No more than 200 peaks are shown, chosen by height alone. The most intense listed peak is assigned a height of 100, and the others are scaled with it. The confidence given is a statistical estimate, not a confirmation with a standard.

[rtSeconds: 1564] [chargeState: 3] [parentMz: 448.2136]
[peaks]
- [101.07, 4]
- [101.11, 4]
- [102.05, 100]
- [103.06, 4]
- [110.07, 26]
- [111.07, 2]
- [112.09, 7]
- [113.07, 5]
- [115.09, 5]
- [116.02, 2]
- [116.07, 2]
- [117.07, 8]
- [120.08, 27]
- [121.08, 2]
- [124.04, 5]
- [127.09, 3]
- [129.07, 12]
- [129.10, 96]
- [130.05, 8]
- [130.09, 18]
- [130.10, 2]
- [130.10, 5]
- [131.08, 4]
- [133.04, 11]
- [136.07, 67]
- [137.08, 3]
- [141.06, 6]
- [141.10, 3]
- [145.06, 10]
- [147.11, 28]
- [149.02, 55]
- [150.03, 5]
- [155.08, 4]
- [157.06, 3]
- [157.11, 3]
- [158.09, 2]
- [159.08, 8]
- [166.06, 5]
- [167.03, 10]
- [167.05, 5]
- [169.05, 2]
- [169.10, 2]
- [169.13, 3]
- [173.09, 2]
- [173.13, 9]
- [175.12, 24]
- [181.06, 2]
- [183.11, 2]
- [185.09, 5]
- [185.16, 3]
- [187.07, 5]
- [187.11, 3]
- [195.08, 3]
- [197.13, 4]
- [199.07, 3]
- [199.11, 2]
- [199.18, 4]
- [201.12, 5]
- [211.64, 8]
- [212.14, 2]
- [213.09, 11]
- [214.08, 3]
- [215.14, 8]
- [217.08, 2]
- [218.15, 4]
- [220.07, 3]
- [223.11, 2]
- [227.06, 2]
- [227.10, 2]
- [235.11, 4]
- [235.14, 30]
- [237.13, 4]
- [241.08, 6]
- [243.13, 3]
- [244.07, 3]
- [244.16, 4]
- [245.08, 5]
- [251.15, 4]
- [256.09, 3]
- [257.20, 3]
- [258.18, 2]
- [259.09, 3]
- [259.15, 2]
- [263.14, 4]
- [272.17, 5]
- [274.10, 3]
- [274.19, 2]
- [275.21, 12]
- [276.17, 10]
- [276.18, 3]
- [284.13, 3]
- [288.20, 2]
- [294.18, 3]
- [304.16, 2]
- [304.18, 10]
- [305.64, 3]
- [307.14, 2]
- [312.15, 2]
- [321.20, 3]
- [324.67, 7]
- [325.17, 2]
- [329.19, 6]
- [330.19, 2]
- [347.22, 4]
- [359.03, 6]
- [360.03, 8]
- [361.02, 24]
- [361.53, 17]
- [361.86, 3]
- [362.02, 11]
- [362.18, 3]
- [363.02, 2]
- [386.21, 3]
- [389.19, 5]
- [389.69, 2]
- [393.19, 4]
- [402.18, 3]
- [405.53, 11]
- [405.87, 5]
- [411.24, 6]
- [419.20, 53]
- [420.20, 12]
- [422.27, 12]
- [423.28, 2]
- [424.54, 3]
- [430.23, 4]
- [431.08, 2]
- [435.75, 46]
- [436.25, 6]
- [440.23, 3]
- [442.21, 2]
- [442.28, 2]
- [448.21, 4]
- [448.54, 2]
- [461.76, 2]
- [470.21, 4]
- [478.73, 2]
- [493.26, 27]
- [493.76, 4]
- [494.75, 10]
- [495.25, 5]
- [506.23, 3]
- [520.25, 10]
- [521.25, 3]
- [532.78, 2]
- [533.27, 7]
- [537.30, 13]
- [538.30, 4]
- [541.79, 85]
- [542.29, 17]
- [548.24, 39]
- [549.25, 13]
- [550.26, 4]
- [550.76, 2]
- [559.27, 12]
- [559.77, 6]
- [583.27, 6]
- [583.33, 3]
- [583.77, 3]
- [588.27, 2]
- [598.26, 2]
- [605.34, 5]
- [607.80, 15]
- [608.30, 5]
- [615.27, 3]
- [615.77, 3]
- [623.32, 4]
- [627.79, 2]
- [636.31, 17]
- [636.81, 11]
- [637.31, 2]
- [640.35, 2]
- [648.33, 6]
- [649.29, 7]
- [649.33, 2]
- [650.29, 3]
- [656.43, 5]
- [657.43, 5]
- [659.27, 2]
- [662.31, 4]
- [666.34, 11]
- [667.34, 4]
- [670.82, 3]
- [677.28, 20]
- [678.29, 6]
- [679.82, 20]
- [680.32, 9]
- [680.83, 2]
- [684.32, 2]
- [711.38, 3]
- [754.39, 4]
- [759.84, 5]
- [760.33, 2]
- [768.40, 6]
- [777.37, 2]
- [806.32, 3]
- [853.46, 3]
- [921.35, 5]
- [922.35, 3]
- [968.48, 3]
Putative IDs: {"RFDEEEDFKK": "confident"}
PTMs: none | Precursor mass error: -0.8 ppm | Explained intensity: 36% | Bonds covered: 8 of 9 | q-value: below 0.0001 | Measured neutral mass: 1341.619 Da | Order not shown by the fragments: R1-F2
Labelled peaks: 147.11 = y1 | 275.21 = y2 | 422.27 = y3 | 211.64 = y3 2+ | 537.30 = y4 | 666.34 = y5 | 304.18 = b2 | 419.20 = b3 | 548.24 = b4 | 677.28 = b5 | 806.32 = b6 | 921.35 = b7 | 129.10 = y1-H2O | 130.09 = y1-NH3 | 257.20 = y2-H2O | 258.18 = y2-NH3 | 648.33 = y5-H2O | 324.67 = y5-H2O 2+ | 777.37 = y6-H2O | 389.19 = y6-H2O 2+ | 402.18 = b3-NH3 | 659.27 = b5-H2O | 276.18 = a2 | 520.25 = a4 | 649.29 = a5 | 442.21 = parent-H2O 3+ | 448.21 = parent 3+ | 101.11 = immonium K | 102.05 = immonium E | 112.09 = immonium R-NH3 | 120.08 = immonium F | 103.06 = immonium E M+1 | 121.08 = immonium F M+1 | 212.14 = y3 2+ M+1 | 325.17 = y5-H2O 2+ M+1 | 389.69 = y6-H2O 2+ M+1 | 420.20 = b3 M+1 | 423.28 = y3 M+1 | 448.54 = parent 3+ M+1 | 521.25 = a4 M+1 | 538.30 = y4 M+1 | 549.25 = b4 M+1 | 649.33 = y5-H2O M+1 | 650.29 = a5 M+1 | 667.34 = y5 M+1 | 678.29 = b5 M+1 | 922.35 = b7 M+1

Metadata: The sample was prepared from Sparus aurata. Proteins were digested with trypsin. Spectra from Q Exactive.